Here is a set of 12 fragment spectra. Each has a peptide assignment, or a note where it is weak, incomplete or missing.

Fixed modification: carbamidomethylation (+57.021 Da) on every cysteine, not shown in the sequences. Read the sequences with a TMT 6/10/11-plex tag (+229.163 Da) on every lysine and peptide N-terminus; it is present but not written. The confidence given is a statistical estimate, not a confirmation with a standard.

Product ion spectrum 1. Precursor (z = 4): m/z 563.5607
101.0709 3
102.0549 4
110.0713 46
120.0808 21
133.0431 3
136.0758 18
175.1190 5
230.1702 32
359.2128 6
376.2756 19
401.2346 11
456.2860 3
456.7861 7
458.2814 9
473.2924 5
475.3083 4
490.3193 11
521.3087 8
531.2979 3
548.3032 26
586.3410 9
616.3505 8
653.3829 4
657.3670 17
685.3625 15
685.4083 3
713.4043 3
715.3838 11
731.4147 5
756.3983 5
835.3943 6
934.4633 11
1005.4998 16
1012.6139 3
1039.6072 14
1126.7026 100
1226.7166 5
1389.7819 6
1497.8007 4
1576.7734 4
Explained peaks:
376.2756  y1
490.3193  y2
653.3829  y3
1226.7166  y6
1389.7819  y7
359.2128  b1
458.2814  b2
586.3410  b3
715.3838  b4
1497.8007  b8
473.2924  y2-NH3
101.0709  Q immonium
102.0549  E immonium
120.0808  F immonium
136.0758  Y immonium
230.1702  intact tag
Putative peptide: EVQEFYKDTYNK (prob. 99%)
Chemical formula: C95[13C]12H162N19[15N]3O30
Precursor error: -0.2 ppm
Matched intensity: 34%
Bonds covered: 10 of 11
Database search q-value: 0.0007
From protein: CD9 antigen (CD9, P21926)

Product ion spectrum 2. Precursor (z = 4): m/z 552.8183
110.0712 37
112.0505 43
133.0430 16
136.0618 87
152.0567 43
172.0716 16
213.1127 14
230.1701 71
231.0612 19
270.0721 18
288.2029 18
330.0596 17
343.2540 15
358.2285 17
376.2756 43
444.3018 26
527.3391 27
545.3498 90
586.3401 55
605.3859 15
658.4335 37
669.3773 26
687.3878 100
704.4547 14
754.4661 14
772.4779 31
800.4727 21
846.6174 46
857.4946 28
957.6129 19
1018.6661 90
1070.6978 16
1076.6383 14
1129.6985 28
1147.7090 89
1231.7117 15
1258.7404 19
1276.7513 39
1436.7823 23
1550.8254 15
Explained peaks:
376.2756  y1
846.6174  y3
1018.6661  y5
1147.7090  y6
1276.7513  y7
1436.7823  y8
1550.8254  y9
343.2540  b1
444.3018  b2
545.3498  b3
658.4335  b4
772.4779  b5
1129.6985  y6-H2O
1258.7404  y7-H2O
527.3391  b3-H2O
754.4661  b5-H2O
133.0430  C(cam) immonium
230.1701  intact tag
Putative peptide: LTTINCEEGDKLK (prob. 99%)
Chemical formula: C87[13C]12H169N20[15N]3O30S
Precursor error: +0.0 ppm
Matched intensity: 52%
Bonds covered: 10 of 12
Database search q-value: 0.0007
From protein: Gamma-interferon-inducible protein 16 (IFI16, Q16666)

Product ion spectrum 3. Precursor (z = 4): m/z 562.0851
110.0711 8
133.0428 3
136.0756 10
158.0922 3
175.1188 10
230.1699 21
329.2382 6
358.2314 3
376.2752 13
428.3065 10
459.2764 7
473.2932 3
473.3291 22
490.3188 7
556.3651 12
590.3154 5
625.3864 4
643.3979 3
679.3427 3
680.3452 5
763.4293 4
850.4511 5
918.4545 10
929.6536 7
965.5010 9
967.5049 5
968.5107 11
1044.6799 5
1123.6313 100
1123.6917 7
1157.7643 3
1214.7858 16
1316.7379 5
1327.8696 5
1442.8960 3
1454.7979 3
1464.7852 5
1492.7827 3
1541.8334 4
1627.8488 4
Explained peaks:
376.2752  y1
473.3291  y2
929.6536  y4
1044.6799  y5
1157.7643  y6
1214.7858  y7
1327.8696  y8
1442.8960  y9
329.2382  b1
428.3065  b2
556.3651  b3
918.4545  b6
643.3979  int GLDK
133.0428  C(cam) immonium
230.1699  intact tag
Putative peptide: VVQCSDLGLDKVPK (prob. 95%)
Chemical formula: C91[13C]12H176N21[15N]3O28S
Precursor error: -0.3 ppm
Matched intensity: 37%
Bonds covered: 11 of 13
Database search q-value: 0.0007
From protein: Decorin (DCN, P07585)

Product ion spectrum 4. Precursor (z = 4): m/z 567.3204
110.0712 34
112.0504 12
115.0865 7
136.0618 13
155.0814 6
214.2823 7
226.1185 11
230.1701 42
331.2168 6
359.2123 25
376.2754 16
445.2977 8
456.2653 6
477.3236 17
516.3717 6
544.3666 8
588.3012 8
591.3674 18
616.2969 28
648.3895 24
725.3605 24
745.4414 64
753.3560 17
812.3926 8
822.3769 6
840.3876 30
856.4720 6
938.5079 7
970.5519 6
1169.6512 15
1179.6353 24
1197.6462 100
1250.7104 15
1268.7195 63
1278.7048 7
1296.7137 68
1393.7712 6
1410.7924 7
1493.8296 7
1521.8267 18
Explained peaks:
376.2754  y1
477.3236  y2
591.3674  y3
648.3895  y4
745.4414  y5
970.5519  y7
359.2123  b1
456.2653  b2
616.2969  b3
753.3560  b4
840.3876  b5
1197.6462  b6
1296.7137  b7
1393.7712  b8
1521.8267  b9
856.4720  y6-NH3
822.3769  b5-H2O
1179.6353  b6-H2O
1278.7048  b7-H2O
331.2168  a1
588.3012  a3
725.3605  a4
812.3926  a5
1169.6512  a6
1268.7195  a7
1493.8296  a9
155.0814  int PG
226.1185  int PQ
445.2977  int SK
544.3666  int SKV
938.5079  int PCHSKV
110.0712  H immonium
230.1701  intact tag
Putative peptide: EPCHSKVPQPGNTK (prob. 99%)
Chemical formula: C90[13C]12H167N24[15N]3O28S
Precursor error: +0.7 ppm
Matched intensity: 92%
Bonds covered: 13 of 13
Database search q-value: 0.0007
From protein: Small proline-rich protein 3 (SPRR3, Q9UBC9)

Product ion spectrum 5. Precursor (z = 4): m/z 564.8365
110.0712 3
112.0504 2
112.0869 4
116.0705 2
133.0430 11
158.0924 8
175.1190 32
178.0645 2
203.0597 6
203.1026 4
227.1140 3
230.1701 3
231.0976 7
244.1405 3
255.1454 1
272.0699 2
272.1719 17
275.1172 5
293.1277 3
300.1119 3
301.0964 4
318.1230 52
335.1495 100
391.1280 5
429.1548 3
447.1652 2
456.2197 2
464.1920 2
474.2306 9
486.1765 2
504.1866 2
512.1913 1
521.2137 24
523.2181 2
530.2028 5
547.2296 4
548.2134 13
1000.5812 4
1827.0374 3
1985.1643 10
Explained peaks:
175.1190  y1
272.1719  y2
1000.5812  b5
1985.1643  b12
158.0924  y1-NH3
255.1454  y2-NH3
112.0869  R-NH3 immonium
230.1701  intact tag
Putative peptide: NKPSDLGTKLQDPR (prob. 60%) / something unlisted (prob. 40%)

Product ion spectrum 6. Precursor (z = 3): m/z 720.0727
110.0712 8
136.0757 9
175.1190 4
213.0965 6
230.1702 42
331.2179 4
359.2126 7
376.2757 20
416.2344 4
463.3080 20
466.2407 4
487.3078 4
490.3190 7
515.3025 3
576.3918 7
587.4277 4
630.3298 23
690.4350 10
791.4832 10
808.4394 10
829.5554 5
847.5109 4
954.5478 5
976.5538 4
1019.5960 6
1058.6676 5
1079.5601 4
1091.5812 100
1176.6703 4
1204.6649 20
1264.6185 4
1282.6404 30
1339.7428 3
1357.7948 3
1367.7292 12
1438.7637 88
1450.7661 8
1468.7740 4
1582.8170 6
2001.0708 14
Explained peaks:
376.2757  y1
463.3080  y2
576.3918  y3
690.4350  y4
791.4832  y5
954.5478  y6
587.4277  b1
847.5109  b3
976.5538  b4
1091.5812  b5
1204.6649  b6
1367.7292  b7
1468.7740  b8
1582.8170  b9
1450.7661  b8-H2O
1176.6703  a6
136.0757  Y immonium
230.1702  intact tag
Putative peptide: KMEEDIYTNLSK (prob. 99%)
Chemical formula: C87[13C]12H163N18[15N]3O29S
Precursor error: +0.1 ppm
Matched intensity: 54%
Bonds covered: 10 of 11
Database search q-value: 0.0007
From protein: Nesprin-2 (SYNE2, Q8WXH0)

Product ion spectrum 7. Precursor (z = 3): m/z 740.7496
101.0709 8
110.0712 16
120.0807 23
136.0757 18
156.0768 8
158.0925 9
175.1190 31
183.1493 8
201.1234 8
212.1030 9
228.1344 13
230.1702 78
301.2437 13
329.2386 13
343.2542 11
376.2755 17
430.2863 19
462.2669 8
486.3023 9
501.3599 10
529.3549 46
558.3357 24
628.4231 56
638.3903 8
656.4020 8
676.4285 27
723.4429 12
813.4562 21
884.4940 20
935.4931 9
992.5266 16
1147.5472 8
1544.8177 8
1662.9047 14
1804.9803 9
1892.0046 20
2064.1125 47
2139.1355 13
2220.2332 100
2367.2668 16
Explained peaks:
175.1190  y1
558.3357  y5
992.5266  y8
1544.8177  y14
1892.0046  y17
329.2386  b1
430.2863  b2
529.3549  b3
676.4285  b4
1662.9047  b13
1804.9803  b15
158.0925  y1-NH3
1147.5472  y10-NH3
301.2437  a1
501.3599  a3
2220.2332  p
228.1344  int GIG
101.0709  Q immonium
120.0807  F immonium
136.0757  Y immonium
230.1702  intact tag
Putative peptide: VTVFPIGIGDRYDAAQLR (prob. 90%)
Chemical formula: C98[13C]4H163N26[15N]O28
Precursor error: +0.2 ppm
Matched intensity: 62%
Bonds covered: 8 of 17
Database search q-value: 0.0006
From protein: von Willebrand factor (VWF, P04275)

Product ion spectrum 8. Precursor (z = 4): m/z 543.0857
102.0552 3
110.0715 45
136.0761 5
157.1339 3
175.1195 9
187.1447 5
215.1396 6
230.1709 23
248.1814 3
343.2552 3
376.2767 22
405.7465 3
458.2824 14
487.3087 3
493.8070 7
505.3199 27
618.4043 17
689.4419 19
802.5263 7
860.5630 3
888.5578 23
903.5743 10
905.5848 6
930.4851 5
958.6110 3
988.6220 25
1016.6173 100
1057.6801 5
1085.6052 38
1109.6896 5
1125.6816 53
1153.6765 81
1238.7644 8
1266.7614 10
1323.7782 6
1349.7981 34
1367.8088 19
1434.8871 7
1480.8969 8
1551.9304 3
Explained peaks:
376.2767  y1
505.3199  y2
618.4043  y3
689.4419  y4
802.5263  y5
903.5743  y6
888.5578  b4
1016.6173  b5
1153.6765  b6
1266.7614  b7
1367.8088  b8
1480.8969  b9
1551.9304  b10
487.3087  y2-H2O
1349.7981  b8-H2O
860.5630  a4
988.6220  a5
1125.6816  a6
1238.7644  a7
187.1447  int IT-CO
215.1396  int IT
102.0552  E immonium
110.0715  H immonium
230.1709  intact tag
Putative peptide: ATEKQHITLALEK (prob. 99%)
Chemical formula: C89[13C]12H172N21[15N]3O27
Precursor error: -0.0 ppm
Matched intensity: 82%
Bonds covered: 9 of 12
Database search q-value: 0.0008
From protein: MICOS complex subunit MIC60 (IMMT, Q16891)

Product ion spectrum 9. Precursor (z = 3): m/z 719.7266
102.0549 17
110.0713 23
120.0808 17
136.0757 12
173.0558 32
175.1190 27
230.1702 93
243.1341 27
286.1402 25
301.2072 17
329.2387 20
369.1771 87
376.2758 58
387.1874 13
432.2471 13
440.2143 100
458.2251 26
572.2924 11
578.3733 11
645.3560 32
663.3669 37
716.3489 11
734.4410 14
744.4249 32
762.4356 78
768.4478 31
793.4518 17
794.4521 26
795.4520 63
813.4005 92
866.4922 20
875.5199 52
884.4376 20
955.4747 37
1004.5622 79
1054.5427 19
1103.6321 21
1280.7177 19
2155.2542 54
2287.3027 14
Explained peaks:
175.1190  y1
572.2924  y4
716.3489  y6
813.4005  y7
884.4376  y8
955.4747  y9
1054.5427  y10
301.2072  b1
663.3669  b4
762.4356  b5
875.5199  b6
1004.5622  b7
1103.6321  b8
645.3560  b4-H2O
744.4249  b5-H2O
734.4410  a5
243.1341  int LE
102.0549  E immonium
110.0713  H immonium
120.0808  F immonium
136.0757  Y immonium
230.1702  intact tag
Putative peptide: AFQSVLEVVAAPGSPYHR (prob. 99%)
Chemical formula: C96[13C]4H154N25[15N]O27
Precursor error: -0.1 ppm
Matched intensity: 55%
Bonds covered: 12 of 17
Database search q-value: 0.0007
From protein: Huntingtin (HTT, P42858)

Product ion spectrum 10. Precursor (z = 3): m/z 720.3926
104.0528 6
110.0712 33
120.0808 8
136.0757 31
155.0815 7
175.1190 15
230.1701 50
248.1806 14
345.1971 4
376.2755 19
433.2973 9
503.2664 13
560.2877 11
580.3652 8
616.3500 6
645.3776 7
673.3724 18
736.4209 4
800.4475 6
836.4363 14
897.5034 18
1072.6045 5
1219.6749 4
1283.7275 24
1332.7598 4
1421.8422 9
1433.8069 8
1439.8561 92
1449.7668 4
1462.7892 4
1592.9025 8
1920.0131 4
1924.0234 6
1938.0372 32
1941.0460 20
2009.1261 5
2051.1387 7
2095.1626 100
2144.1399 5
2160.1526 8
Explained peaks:
175.1190  y1
503.2664  b3
1072.6045  b6-CH4SO
560.2877  b6-NH3 2+
1219.6749  b7-CH4SO
1332.7598  b8-CH4SO
1433.8069  b9-CH4SO
1592.9025  b10-H2O
104.0528  M immonium
120.0808  F immonium
230.1701  intact tag
Putative peptide: GTDEM(ox)KFITILCTR (prob. 60%) / something unlisted (prob. 40%)

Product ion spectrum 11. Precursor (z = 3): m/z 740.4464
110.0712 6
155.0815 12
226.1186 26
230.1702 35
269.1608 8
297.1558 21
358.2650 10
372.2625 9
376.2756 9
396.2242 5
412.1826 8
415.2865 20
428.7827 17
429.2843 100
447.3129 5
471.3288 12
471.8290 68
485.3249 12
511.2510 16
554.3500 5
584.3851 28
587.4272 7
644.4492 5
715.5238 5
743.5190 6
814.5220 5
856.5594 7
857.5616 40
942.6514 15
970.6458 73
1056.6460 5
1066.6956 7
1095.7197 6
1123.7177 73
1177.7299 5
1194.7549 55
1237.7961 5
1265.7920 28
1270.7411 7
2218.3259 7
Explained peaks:
376.2756  y1
447.3129  y2
1056.6460  b6
1270.7411  b8
358.2650  y1-H2O
485.3249  a3
230.1702  intact tag
Putative peptide: SPVAKDVDLEFLAK (prob. 90%)
Chemical formula: C94[13C]12H174N19[15N]3O28
Precursor error: -0.4 ppm
Matched intensity: 10%
Bonds covered: 4 of 13
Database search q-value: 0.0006
From protein: Transitional endoplasmic reticulum ATPase (VCP, P55072)

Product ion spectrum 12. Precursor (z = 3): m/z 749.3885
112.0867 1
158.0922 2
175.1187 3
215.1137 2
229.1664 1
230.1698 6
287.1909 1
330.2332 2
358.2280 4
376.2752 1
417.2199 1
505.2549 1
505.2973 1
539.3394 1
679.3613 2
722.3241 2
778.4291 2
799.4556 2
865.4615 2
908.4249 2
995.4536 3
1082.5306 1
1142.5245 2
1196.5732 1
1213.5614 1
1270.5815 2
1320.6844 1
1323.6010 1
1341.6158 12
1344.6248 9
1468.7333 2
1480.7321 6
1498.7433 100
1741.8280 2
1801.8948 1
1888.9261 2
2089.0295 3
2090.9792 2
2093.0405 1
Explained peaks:
376.2752  y1
539.3394  y2
799.4556  y4
1320.6844  y8
1801.8948  y13
1888.9261  y14
358.2280  b1
330.2332  a1
112.0867  R-NH3 immonium
230.1698  intact tag
Putative peptide: QSPASPERDYSPYYK (prob. 90%)
Chemical formula: C96[13C]8H154N22[15N]2O31
Precursor error: +0.7 ppm
Matched intensity: 11%
Bonds covered: 6 of 14
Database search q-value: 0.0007
From protein: Keratin, type I cytoskeletal 13 (KRT13, P13646)

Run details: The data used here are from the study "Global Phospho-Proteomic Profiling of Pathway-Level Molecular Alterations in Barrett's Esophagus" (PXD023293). Sample: Homo sapiens. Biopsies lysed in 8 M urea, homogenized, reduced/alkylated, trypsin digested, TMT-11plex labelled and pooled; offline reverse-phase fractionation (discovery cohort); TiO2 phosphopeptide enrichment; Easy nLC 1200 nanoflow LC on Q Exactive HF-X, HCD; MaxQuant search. Digested with trypsin. Instrument used: Q Exactive HF-X. The peak lists were processed by MaxQuant, which moves fragments of known charge to their 1+ m/z.